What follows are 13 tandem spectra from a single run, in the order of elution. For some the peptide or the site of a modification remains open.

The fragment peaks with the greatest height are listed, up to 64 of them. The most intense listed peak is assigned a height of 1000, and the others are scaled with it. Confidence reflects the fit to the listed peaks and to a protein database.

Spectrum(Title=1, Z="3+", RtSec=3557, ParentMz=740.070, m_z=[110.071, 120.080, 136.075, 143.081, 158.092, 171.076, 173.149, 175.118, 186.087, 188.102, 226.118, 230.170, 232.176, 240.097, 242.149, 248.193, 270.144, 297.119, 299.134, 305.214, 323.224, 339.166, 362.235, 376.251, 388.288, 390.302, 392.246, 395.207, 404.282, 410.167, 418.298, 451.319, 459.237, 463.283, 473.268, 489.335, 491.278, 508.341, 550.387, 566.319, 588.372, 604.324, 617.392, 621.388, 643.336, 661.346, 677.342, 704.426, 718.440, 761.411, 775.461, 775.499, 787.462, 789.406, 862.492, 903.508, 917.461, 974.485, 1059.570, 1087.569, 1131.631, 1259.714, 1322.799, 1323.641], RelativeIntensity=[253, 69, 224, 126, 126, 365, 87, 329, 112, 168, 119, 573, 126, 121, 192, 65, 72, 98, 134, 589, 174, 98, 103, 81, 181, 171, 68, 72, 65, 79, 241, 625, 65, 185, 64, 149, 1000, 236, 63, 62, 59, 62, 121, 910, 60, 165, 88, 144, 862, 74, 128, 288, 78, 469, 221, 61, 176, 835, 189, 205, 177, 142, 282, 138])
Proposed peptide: (+304.21)-GEP(+15.99)GQQGLP(+15.99)GVSGPP(+15.99)GK(+304.21)
Probability: 75%
Observed mass: 2217.188 Da
What each peak is: b2 (491.278); y3 (621.388); y4 (718.440); b7 (974.485); y1 (451.319); tag ion (305.214); b5 (789.406); int(P(+15.99)G) (171.076); y2 (508.341); y6 (862.492); b8 (1087.569); a8 (1059.570); a2 (463.283); y9 (1131.631); b6 (917.461); b4 (661.346); int(P(+15.99)GQ) (299.134); y5 (775.461); int(GQ-CO) (158.092); int(P(+15.99)G-CO) (143.081); int(GQ) (186.087); b1 (362.235); a5 (761.411); int(P(+15.99)GV) (270.144); b2-H2O (473.268); y9++ (566.319); b3 (604.324); b4-H2O (643.336)

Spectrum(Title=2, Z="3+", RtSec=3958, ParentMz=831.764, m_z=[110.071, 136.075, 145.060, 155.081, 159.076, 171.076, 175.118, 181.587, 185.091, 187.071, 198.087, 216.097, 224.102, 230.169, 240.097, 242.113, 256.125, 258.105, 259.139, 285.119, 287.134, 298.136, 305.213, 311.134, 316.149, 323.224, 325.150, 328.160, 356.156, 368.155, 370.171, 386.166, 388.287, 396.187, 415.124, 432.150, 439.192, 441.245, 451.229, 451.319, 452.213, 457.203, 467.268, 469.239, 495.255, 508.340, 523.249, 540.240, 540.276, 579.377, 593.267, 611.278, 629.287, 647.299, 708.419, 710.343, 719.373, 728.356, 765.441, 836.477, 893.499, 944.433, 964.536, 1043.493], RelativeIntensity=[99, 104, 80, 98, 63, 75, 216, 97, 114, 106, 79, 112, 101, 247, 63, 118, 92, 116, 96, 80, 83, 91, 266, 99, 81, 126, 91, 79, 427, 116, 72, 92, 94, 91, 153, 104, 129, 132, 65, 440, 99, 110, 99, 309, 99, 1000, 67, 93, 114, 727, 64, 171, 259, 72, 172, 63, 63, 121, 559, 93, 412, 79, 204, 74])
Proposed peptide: SGASTATAVTDVPSGNLAGAGEAGK(+304.21)
Probability: 90%
Monoisotopic mass: 2492.2679 Da
Protein: Coronin-1B (Coro1b, Q9WUM3)
Observed mass: 2492.270 Da
What each peak is: y2 (508.340); y3 (579.377); y5 (765.441); y1 (451.319); int(PSGN) (356.156); y7 (893.499); int(PSGNL) (469.239); tag ion (305.213); b8-H2O (629.287); y8 (964.536); y4 (708.419); b9-H2O (728.356); int(PSG) (242.113); int(PSGNLA) (540.276); int(PS) (185.091); b3 (216.097); b6-H2O (457.203); int(GE) (187.071); int(PSG-H2O) (224.102); y6 (836.477); b5-H2O (386.166); int(VTD-H2O) (298.136); int(VTD) (316.149); b4-H2O (285.119); b2 (145.060); b3-H2O (198.087); b11-H2O (944.433); b12-H2O (1043.493); b8 (647.299); int(AS) (159.076)

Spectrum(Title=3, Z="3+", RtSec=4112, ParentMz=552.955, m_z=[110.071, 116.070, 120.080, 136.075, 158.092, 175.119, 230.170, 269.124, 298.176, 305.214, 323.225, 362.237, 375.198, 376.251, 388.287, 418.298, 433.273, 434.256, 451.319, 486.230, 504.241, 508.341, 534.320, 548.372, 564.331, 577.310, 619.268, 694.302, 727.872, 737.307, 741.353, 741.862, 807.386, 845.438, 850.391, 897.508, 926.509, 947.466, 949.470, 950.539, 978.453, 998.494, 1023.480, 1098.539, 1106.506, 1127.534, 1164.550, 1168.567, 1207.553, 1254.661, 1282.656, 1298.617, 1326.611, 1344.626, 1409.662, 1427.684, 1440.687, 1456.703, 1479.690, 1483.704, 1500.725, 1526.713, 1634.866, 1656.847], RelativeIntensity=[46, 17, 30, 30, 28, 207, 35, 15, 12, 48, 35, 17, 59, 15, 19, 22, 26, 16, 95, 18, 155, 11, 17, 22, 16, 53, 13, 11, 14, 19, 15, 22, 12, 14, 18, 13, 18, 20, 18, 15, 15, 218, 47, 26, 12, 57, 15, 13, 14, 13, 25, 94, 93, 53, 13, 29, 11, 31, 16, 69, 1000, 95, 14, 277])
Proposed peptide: not identified
Observed mass: 1655.843 Da

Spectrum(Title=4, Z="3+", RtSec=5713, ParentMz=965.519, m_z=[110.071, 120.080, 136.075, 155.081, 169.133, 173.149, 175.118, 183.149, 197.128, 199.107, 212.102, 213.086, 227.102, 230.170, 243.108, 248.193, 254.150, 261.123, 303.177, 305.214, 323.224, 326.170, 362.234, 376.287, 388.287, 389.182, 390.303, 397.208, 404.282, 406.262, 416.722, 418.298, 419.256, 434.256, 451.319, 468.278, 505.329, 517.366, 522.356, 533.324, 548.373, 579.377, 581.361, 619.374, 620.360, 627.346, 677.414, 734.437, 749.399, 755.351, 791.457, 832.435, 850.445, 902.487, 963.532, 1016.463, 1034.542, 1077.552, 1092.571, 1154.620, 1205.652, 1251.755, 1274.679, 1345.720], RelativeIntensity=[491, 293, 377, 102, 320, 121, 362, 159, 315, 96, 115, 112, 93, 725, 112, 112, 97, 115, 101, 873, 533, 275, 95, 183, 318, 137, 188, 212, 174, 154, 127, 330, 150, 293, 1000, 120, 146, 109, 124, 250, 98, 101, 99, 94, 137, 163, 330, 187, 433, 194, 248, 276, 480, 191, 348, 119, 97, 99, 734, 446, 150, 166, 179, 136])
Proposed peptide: (+304.21)-EVSETLEISAPVEAVDQGGPEK(+304.21) isolated at M+2
Probability: 99%
Monoisotopic mass: 2891.5261 Da
Protein: Eukaryotic translation initiation factor 5B (Eif5b, Q05D44)
Observed mass: 2893.535 Da (M+2 peak)
What each peak is: y1 (451.319); tag ion (305.214); b7 (1092.571); b5 (850.445); b4 (749.399); b6 (963.532); y3 (677.414); b1 (434.256); b5-H2O (832.435); int(PVE) (326.170); b2 (533.324); y5 (791.457); int(APVE) (397.208); y6-NH3 (902.487); y4 (734.437); b9-H2O (1274.679); a1 (406.262); b8 (1205.652); a2 (505.329); b3 (620.360); b10-H2O (1345.720); int(GGP) (212.102); int(QGG) (243.108); y7 (1034.542)

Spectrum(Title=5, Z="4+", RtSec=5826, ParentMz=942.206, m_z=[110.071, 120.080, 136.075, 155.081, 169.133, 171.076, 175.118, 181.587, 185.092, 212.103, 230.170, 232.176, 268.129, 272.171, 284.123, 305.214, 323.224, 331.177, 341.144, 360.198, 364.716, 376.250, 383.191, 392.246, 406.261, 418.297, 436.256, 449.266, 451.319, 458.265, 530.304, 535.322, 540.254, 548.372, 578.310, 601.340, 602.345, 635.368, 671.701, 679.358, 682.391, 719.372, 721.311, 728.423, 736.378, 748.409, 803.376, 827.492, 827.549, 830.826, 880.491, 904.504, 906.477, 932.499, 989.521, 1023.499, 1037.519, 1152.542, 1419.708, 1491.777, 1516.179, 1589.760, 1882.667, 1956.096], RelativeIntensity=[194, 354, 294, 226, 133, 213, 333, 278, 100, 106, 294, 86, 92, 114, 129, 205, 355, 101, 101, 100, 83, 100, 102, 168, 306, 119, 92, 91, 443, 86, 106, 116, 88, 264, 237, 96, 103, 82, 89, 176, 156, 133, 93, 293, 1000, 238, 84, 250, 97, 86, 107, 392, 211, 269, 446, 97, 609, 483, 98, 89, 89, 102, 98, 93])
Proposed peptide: (+304.21)-SGETGPVGP(+15.99)P(+15.99)GSP(+15.99)GP(+15.99)P(+15.99)GP(+15.99)PGPP(+15.99)GPGIDMSAFAGLGQR
Probability: 30%
Other contenders: (+304.21)-SGETGPVGP(+15.99)P(+15.99)GSP(+15.99)GP(+15.99)P(+15.99)GP(+15.99)P(+15.99)GPPGPGIDMSAFAGLGQR (confidence 5%)
Observed mass: 3764.795 Da
What each peak is for the leading candidate: b5 (736.378); y10 (1037.519); y11 (1152.542); b8 (989.521); a7 (904.504); imm(F) (120.080); y1 (175.118); b7 (932.499); y7 (748.409); b3 (578.310); int(GP) (155.081); int(GP(+15.99)) (171.076); y9 (906.477); tag ion (305.214); b4 (679.358); b1 (392.246); int(GP(+15.99)P(+15.99)) (284.123); int(GPG) (212.103); y5 (530.304); int(VGP(+15.99)P(+15.99)) (383.191); y16 (1589.760); int(GP(+15.99)P(+15.99)G) (341.144); y3 (360.198); y14 (1419.708); y6 (601.340); int(GP(+15.99)P) (268.129); b2 (449.266)

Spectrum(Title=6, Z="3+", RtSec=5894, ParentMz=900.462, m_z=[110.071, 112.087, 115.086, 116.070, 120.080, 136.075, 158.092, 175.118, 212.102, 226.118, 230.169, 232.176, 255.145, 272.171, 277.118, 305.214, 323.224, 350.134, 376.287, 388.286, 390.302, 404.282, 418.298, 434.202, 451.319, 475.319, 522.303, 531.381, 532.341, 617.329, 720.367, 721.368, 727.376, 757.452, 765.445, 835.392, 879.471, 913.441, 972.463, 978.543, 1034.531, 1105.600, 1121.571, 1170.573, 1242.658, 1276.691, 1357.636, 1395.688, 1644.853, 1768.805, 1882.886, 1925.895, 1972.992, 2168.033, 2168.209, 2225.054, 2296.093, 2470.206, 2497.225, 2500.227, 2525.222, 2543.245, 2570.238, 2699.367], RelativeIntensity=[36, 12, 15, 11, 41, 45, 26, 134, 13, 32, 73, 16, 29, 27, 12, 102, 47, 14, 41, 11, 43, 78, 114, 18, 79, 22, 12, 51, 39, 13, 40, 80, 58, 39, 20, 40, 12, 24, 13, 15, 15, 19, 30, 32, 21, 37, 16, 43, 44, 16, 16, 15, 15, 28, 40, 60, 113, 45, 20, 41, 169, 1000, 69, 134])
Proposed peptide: unidentified
Observed mass: 2698.364 Da

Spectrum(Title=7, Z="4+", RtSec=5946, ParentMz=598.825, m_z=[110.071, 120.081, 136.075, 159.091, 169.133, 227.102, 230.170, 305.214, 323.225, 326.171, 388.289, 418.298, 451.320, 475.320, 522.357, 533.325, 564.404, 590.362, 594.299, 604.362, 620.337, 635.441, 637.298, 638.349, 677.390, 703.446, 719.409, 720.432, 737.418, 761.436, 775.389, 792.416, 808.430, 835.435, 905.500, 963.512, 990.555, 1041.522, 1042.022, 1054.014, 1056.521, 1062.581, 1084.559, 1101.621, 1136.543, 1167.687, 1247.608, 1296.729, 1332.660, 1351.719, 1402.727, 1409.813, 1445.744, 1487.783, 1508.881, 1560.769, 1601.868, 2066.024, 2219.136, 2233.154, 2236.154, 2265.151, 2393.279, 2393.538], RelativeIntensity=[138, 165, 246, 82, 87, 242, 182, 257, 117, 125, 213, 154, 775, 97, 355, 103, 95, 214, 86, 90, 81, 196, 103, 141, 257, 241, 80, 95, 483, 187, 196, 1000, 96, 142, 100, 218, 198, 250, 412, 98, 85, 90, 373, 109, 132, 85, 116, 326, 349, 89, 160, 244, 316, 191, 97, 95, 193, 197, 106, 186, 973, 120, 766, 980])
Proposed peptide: (+304.21)-RTDDIPVWDQEFLK(+304.21) plus a sodium ion in place of a proton (+21.982 Da), site not determined
Probability: 90%
Protein: S-phase kinase-associated protein 1 (Skp1, Q9WTX5)
Observed mass: 2391.271 Da
What each peak is: b4 (792.416); y1 (451.320); tag ion (305.214); b3 (677.390); y5 (990.555); b4-NH3 (775.389); y9 (1487.783); imm(F) (120.081); b9 (1402.727); int(DIP) (326.171); b7 (1101.621); b5 (905.500); y2 (564.404); imm(W) (159.091)

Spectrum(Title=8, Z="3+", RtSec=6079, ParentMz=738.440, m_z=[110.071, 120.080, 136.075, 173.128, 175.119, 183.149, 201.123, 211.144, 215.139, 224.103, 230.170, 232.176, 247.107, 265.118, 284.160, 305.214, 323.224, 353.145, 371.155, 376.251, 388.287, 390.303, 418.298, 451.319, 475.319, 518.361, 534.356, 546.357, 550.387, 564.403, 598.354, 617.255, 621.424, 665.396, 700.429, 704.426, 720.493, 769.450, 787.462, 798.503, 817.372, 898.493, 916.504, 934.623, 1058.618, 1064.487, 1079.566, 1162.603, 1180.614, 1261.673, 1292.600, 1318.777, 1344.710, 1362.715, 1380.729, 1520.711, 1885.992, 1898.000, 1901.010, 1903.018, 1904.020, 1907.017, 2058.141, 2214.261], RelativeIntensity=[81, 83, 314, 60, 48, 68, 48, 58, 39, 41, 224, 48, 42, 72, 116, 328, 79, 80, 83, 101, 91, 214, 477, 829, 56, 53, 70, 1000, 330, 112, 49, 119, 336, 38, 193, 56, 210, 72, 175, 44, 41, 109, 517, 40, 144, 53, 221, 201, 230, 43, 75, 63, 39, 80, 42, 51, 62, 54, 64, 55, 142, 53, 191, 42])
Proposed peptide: (+304.21)-LQPGSEYTVTLVAVK(+304.21)
Probability: 99%
Monoisotopic mass: 2212.2964 Da
Protein: Fibronectin (Fn1, P11276)
Observed mass: 2212.298 Da
What each peak is: b2 (546.357); y1 (451.319); b6 (916.504); b1 (418.298); y3 (621.424); y2 (550.387); tag ion (305.214); imm(Y) (136.075); b8 (1180.614); b7 (1079.566); a1 (390.303); y4 (720.493); b8-H2O (1162.603); b4 (700.429); b5 (787.462); int(PGSE) (371.155); b10-H2O (1362.715); int(YT) (265.118); b5-H2O (769.450); int(TV-CO) (173.128); a2 (518.361); int(TV) (201.123); b9-H2O (1261.673); b10 (1380.729); int(YT-H2O) (247.107); y6 (934.623); int(TL) (215.139)

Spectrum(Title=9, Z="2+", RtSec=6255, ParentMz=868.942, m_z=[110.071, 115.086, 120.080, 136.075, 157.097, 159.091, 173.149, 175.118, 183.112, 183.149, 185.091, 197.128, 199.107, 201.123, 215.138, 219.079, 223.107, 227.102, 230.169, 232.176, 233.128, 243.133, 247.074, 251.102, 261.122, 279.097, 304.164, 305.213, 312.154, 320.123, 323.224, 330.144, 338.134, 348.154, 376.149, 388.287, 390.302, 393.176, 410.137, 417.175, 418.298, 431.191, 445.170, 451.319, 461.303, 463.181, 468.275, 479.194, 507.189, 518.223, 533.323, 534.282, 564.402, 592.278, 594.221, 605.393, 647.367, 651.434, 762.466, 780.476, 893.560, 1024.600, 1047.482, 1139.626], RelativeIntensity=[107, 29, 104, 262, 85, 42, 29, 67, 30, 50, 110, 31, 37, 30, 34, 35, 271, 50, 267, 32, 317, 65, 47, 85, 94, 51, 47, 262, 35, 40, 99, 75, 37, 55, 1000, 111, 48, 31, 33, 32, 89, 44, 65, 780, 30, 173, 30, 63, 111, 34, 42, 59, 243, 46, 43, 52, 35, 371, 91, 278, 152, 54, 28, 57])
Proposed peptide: SYSPYDMLESIK(+304.21)
Probability: 99%
Monoisotopic mass: 1735.8663 Da
Protein: Annexin A2 (Anxa2, P07356)
Observed mass: 1735.869 Da
What each peak is: int(PYD) (376.149); y1 (451.319); y3 (651.434); y4 (780.476); a2 (223.107); tag ion (305.213); imm(Y) (136.075); y2 (564.402); int(SPYD) (463.181); y5 (893.560); int(PYDM) (507.189); y4-H2O (762.466); b2 (251.102); int(YSP-H2O) (330.144); y7 (1139.626); int(YSP) (348.154); y6 (1024.600); b3-H2O (320.123); b3 (338.134); int(YDM) (410.137); b4-H2O (417.175)

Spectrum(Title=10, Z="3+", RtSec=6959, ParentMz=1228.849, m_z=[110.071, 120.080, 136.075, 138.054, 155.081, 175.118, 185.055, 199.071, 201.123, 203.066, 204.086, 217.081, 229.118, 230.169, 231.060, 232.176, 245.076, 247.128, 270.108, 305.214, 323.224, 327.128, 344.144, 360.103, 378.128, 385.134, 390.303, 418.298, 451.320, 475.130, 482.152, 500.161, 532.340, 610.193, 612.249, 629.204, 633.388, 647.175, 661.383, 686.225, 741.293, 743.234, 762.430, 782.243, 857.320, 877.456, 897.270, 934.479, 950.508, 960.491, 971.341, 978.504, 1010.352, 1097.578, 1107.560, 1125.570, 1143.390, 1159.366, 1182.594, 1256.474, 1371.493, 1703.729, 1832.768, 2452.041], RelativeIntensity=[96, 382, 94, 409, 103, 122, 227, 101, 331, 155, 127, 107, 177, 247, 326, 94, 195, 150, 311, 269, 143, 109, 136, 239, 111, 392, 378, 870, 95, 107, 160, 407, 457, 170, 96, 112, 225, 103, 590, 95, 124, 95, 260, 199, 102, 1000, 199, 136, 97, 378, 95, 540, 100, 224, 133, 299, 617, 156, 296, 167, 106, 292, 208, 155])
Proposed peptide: (+304.21)-INETDTFGPGDDDEIQFDDIGDDDEDIDDI + a sodium ion in place of a proton (+21.982 Da) (site open)
Probability: 90%
Observed mass: 3683.525 Da
What each peak is: b5 (877.456); b1 (418.298); y10 (1143.390); b3 (661.383); b6 (978.504); b2 (532.340); int(PGDDD) (500.161); int(PGDD) (385.134); imm(F) (120.080); a1 (390.303); b6-H2O (960.491); int(DD) (231.060); int(PGD) (270.108); b7 (1125.570); b8 (1182.594); tag ion (305.214); b4 (762.430); int(DDE) (360.103); a3 (633.388); a7 (1097.578); int(DE) (245.076); y2-H2O (229.118); y11 (1256.474); int(DD-CO) (203.066); y2 (247.128); y3-H2O (344.144); b7-H2O (1107.560); y6 (741.293); int(PGDDDE) (629.204); int(FDD) (378.128); int(GPGD) (327.128); int(TD) (217.081); int(DDDE) (475.130); y12 (1371.493); int(GP) (155.081); int(TD-H2O) (199.071); a6 (950.508); y5 (612.249); y8 (971.341)

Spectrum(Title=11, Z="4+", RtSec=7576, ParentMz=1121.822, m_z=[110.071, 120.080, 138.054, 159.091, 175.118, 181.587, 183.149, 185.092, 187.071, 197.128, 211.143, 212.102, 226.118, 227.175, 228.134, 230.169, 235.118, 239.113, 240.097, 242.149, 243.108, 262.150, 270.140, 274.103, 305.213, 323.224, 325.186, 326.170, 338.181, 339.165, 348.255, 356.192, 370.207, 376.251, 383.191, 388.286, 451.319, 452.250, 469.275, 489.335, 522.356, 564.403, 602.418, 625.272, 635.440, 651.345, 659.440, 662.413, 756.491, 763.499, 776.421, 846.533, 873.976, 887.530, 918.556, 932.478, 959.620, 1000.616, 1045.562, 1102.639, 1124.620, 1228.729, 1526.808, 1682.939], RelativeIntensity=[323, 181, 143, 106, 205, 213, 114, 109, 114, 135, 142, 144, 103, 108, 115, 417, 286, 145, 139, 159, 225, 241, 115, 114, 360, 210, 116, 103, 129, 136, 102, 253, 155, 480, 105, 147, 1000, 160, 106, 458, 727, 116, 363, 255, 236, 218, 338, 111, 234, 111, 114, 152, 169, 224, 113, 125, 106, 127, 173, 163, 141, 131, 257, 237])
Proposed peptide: QNLLQAAGNVGQASGELLQQIGESDTDPHFQDVLM(+15.99)QLAK(+304.21)
Probability: 45%
Other contenders: QNLLQAAGNVGQASGELLQQIGESDTDP(+15.99)HFQDVLMQLAK(+304.21) (confidence 5%); QNLLQAAGNVGQASGELLQQIGESDTDPH(+15.99)FQDVLMQLAK(+304.21) (confidence 5%)
Observed mass: 4483.259 Da
What each peak is for the leading candidate: y1 (451.319); y2 (522.356); tag ion (305.213); imm(H) (110.071); int(PHFQD) (625.272); b3 (356.192); y3 (635.440); b2 (243.108); b6-NH3 (651.345); imm(F) (120.080); y12++ (873.976); b4-NH3 (452.250); int(LQQ) (370.207); y5-CH4SO (846.533); b3-NH3 (339.165); b3-H2O (338.181); int(SGE) (274.103); y4 (763.499); b4 (469.275); y6-CH4SO (959.620)

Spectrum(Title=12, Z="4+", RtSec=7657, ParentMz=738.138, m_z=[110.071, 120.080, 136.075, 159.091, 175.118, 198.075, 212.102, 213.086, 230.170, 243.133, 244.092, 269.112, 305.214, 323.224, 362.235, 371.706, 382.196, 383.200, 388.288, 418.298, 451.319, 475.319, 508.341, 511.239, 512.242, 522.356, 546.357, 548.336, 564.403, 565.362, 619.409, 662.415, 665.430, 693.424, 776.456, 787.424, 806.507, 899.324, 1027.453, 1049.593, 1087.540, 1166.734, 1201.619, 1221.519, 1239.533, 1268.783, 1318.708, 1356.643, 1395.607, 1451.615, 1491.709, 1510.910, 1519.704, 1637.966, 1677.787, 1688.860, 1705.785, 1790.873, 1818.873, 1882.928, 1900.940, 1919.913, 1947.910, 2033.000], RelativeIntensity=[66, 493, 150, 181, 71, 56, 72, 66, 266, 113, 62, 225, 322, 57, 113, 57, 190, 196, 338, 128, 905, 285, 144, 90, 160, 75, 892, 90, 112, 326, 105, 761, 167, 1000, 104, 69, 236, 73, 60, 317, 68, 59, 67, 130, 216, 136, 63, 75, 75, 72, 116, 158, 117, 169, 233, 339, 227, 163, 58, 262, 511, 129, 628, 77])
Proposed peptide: (+304.21)-GLAFIQDPDGYWIEILNPNK(+304.21) and a calcium ion in place of two protons (+37.947 Da), position not fixed by the fragments
Probability: 90%
Protein: Lactoylglutathione lyase (Glo1, Q9CPU0)
Observed mass: 2948.523 Da
What each peak is: b4 (693.424); y1 (451.319); b3 (546.357); y3 (662.415); b14 (1947.910); y13 (1900.940); imm(F) (120.080); y2 (565.362); tag ion (305.214); b7 (1049.593); b2 (475.319); y13-H2O (1882.928); b5 (806.507); a12 (1677.787); b12 (1705.785); imm(W) (159.091); a4 (665.430); a13 (1790.873); imm(Y) (136.075); a14 (1919.913); b11 (1519.704); a11 (1491.709); int(IE) (243.133); b1 (362.235); y4 (776.456); y2-NH3 (548.336); b10 (1356.643); int(NP) (212.102); int(DP) (213.086); int(QD) (244.092); b13 (1818.873)

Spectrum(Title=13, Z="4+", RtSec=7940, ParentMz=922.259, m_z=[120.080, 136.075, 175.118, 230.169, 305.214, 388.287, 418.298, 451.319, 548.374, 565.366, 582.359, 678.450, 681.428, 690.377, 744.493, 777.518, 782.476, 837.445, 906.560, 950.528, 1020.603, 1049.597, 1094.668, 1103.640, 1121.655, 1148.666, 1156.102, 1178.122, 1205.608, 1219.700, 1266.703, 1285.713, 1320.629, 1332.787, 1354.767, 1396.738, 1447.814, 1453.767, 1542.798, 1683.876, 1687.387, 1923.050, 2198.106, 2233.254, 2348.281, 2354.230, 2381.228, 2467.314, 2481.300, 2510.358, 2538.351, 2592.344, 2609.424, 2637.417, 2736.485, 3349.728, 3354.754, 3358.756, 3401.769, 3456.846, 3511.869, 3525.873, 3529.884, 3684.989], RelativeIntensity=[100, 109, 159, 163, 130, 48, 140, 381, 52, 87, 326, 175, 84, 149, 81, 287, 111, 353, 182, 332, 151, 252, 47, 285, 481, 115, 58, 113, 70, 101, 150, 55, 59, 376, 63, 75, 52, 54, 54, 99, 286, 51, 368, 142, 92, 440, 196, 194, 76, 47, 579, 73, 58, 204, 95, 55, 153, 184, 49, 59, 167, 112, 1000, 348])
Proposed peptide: (+304.21)-IK(+304.21)EDEDDK(+304.21)TVMDLAVVLFETATLR with a sodium ion in place of a proton (+21.982 Da) (unlocalised)
Probability: 90%
Protein: Endoplasmin (Hsp90b1, P08113)
Observed mass: 3685.007 Da
What each peak is: b14 (2538.351); b12 (2354.230); y12 (1332.787); y7 (837.445); y8 (950.528); y9 (1049.597); b15 (2637.417); b13 (2467.314); b23 (3511.869); y1 (175.118); y6 (690.377); y17 (2233.254); b1 (418.298); tag ion (305.214); y10 (1148.666); y11 (1219.700); imm(F) (120.080); b16 (2736.485); y18 (2348.281); y20 (2592.344); a15 (2609.424); b7 (1453.767); a14 (2510.358); b4 (1094.668)

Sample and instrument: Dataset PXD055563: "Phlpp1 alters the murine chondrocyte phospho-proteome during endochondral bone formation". The origin of the sample is Mus musculus. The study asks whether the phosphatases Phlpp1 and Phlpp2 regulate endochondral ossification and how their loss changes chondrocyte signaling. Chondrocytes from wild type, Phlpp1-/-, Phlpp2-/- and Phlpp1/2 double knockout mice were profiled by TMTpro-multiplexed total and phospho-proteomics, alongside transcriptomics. Recorded for this sample: material: chondrocytes; extract: total protein (unenriched); fraction: 01. Protein digestion was performed with trypsin. Mass spectrometer: Orbitrap Fusion Lumos.